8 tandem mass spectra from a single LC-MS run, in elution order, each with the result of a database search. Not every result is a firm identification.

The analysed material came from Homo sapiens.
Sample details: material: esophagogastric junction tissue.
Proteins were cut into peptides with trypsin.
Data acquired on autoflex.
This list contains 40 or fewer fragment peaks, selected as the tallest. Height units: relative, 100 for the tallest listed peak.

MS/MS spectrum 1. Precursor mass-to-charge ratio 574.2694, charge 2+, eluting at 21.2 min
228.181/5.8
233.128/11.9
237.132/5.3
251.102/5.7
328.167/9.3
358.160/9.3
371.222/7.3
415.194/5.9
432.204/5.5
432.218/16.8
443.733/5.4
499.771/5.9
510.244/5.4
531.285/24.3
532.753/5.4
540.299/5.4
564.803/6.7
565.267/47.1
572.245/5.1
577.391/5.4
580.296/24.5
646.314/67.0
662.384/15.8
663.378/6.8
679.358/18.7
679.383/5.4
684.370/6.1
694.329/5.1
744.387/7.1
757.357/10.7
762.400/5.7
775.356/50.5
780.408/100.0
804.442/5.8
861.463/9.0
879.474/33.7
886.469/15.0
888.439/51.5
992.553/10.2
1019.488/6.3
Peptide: QMLEDVQER
Confidence in the match: 99%
Modifications: none
Formula: C46H78N14O18S
Calculated mass: 1146.5339 Da
Organism: Homo sapiens
Observed mass: 1146.524 Da
Residues the ladder does not order: Q7-R9
Peak assignments:
* 646.314 = y5
* 888.439 = y7
* 775.356 = y6
* 565.267 = prec-H2O++
* 531.285 = y4
* 432.218 = y3
* 358.160 = int(LED)
* 1019.488 = y8
* 415.194 = y3-NH3
* 510.244 = y8++

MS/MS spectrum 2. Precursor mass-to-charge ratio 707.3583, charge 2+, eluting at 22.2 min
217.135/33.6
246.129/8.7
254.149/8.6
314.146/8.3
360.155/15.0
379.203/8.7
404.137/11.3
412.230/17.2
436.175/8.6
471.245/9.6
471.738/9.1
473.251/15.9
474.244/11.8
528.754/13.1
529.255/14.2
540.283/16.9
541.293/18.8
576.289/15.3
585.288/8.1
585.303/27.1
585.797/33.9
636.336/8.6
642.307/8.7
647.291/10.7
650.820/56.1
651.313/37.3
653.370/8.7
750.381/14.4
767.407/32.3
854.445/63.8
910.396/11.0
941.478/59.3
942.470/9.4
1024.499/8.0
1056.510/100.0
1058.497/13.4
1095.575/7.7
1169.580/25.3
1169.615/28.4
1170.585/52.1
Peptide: IMLDSSNLQHQK
Confidence in the match: 99%
Modifications: none
Formula: C59H100N18O20S
Calculated mass: 1412.7082 Da
Organism: Homo sapiens
Observed mass: 1412.702 Da
Residues the ladder does not order: H10-K12
Peak assignments:
* 1056.510 = y9
* 854.445 = y7
* 941.478 = y8
* 650.820 = y11++
* 217.135 = a2
* 767.407 = y6
* 585.303 = y10++
* 1169.580 = y10
* 412.230 = y3
* 540.283 = y4
* 473.251 = b4
* 576.289 = y10-H2O++
* 750.381 = y6-NH3
* 529.255 = y9++ isotope
* 528.754 = y9++
* 404.137 = int(DSSN)
* 471.245 = y8++
* 653.370 = y5
* 642.307 = y11-NH3++
* 636.336 = y5-NH3

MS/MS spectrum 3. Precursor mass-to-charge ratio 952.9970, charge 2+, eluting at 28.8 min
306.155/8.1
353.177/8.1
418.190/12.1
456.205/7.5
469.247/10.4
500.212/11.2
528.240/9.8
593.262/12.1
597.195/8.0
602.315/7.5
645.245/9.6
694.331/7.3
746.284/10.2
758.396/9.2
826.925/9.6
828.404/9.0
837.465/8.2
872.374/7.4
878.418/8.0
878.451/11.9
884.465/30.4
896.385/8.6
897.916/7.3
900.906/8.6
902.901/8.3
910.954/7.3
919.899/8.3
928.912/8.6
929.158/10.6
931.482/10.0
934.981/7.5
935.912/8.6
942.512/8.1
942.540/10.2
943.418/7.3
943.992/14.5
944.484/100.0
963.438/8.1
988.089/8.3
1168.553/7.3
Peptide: HPASEAEIQPQTQVTLR
Confidence in the match: 90%
Modifications: none
Formula: C81H133N25O28
Calculated mass: 1903.9752 Da
Organism: Homo sapiens
Observed mass: 1903.979 Da
Residues the ladder does not order: P2-A3, S4-A6, E7-Q9, P10-R17
Peak assignments:
* 944.484 = prec-NH3++
* 884.465 = y16++
* 943.992 = prec-H2O++
* 593.262 = b6
* 942.540 = y8
* 826.925 = y15-H2O++
* 306.155 = b3
* 963.438 = b9
* 456.205 = int(PASEA)

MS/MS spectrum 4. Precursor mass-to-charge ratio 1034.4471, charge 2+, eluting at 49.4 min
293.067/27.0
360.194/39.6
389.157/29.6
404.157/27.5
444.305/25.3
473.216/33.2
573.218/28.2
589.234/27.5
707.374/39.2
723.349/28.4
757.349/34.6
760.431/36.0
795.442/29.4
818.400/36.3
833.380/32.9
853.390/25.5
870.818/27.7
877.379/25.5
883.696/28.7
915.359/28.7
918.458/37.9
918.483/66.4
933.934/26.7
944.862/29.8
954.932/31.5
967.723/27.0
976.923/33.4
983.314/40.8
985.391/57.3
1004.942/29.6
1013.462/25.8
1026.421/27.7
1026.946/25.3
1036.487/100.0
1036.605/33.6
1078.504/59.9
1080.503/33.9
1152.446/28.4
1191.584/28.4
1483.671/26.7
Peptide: C(cam)GVSPSC(cam)ELC(cam)PNQDGIFK
Confidence in the match: 90%
Modifications: carbamidomethylation on C1, carbamidomethylation on C7 and carbamidomethylation on C10
Formula: C85H134N24O30S3
Calculated mass: 2066.8860 Da
Organism: Homo sapiens
Observed mass: 2066.880 Da
Residues the ladder does not order: C1-S4, P5-E8, P11-N12, Q13-K18
Peak assignments:
* 1078.504 = y9
* 707.374 = y6
* 918.458 = y8
* 1191.584 = y10
* 404.157 = b4

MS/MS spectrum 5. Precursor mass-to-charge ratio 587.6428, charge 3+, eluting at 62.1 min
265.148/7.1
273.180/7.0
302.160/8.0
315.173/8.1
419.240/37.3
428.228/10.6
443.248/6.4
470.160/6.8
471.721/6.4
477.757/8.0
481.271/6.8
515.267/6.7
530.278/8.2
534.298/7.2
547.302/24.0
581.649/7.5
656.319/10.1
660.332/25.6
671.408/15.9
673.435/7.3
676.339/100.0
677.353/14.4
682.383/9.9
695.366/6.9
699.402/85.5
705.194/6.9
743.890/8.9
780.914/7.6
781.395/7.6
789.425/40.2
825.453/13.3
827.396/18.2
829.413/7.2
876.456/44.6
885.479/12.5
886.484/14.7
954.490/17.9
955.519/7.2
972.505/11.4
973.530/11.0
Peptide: KPSSVSLWSLEQPFR
Confidence in the match: 90%
Modifications: none
Formula: C81H125N21O23
Calculated mass: 1759.9257 Da
Organism: Homo sapiens
Observed mass: 1759.907 Da
Residues the ladder does not order: K1-L7, P13-R15
Peak assignments:
* 676.339 = y5
* 699.402 = b7
* 876.456 = y7
* 789.425 = y6
* 419.240 = y3
* 547.302 = y4
* 954.490 = b9-H2O
* 671.408 = a7
* 885.479 = b8
* 972.505 = b9
* 682.383 = b7-NH3
* 530.278 = y4-NH3
* 477.757 = b9-H2O++
* 581.649 = prec-H2O+++
* 534.298 = b10-H2O++
* 481.271 = b5-H2O
* 443.248 = b8++

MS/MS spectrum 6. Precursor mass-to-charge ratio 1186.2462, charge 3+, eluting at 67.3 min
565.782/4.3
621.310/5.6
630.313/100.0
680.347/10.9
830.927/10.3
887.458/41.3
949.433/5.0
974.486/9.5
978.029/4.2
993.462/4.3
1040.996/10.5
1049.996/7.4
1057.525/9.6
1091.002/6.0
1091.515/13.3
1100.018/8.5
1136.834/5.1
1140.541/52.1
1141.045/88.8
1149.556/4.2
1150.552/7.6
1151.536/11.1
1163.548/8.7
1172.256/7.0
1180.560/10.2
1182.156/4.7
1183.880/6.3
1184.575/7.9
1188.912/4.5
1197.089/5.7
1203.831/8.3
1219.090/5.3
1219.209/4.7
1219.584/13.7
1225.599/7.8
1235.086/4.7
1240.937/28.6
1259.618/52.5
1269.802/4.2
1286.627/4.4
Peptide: VGLVEDSPSTAGDGDDSPVVSLTVPSTSPPSSSGLSR
Confidence in the match: 60%
Observed mass: 3555.717 Da
Peak assignments:
* 630.313 = y13++
* 1259.618 = y13
* 887.458 = y9
* 1180.560 = prec-NH3+++
* 1057.525 = y11-H2O
* 974.486 = y10
* 621.310 = y13-H2O++
* 1286.627 = y27++
* 978.029 = y20++

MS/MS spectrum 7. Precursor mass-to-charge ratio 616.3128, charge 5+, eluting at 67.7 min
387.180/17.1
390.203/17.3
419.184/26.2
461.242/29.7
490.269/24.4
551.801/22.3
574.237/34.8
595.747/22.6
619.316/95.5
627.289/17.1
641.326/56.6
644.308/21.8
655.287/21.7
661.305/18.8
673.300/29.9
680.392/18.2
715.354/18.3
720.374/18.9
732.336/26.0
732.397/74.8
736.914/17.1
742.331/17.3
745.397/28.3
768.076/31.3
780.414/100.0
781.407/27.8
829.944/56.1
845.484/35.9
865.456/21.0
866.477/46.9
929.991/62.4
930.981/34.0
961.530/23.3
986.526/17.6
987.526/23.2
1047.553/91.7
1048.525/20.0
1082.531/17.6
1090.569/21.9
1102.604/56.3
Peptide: LESEDVSQAFLEAVAEEKPHVKPYFSK
Confidence in the match: 90%
Modifications: none
Formula: C140H213N33O45
Calculated mass: 3076.5393 Da
Organism: Homo sapiens
Observed mass: 3076.528 Da
Residues the ladder does not order: L1-D5, S7-F10, A15-K18, P19-K22, P23-K27
Peak assignments:
* 780.414 = y13++
* 929.991 = y16++
* 641.326 = y5
* 1102.604 = y9
* 829.944 = y14++
* 574.237 = b5
* 673.300 = b6
* 987.526 = y8-H2O
* 551.801 = y9++
* 655.287 = b6-H2O
* 865.456 = y15++
* 986.526 = y17++
* 390.203 = int(FLE)
* 742.331 = b7-H2O

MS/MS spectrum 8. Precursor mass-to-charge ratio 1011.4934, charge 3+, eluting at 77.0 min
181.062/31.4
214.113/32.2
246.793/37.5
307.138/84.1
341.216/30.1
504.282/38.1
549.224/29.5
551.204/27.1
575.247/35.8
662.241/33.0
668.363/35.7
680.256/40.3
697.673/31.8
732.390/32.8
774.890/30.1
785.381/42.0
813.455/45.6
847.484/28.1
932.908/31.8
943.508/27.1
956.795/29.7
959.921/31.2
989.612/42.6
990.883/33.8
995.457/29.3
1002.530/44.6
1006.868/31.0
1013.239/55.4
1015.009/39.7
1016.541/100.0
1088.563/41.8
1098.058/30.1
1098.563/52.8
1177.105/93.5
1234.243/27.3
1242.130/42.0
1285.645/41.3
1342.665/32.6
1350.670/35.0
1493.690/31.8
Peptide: GGGYESESAYPNAELVFLEIHNIHVMR
Confidence in the match: 60%
Observed mass: 3031.458 Da
Peak assignments:
* 1016.541 = y17++
* 1177.105 = y20++
* 1098.563 = y18++ isotope
* 1002.530 = y8-NH3
* 680.256 = b7
* 662.241 = b7-H2O
* 1098.058 = y18++
* 551.204 = b6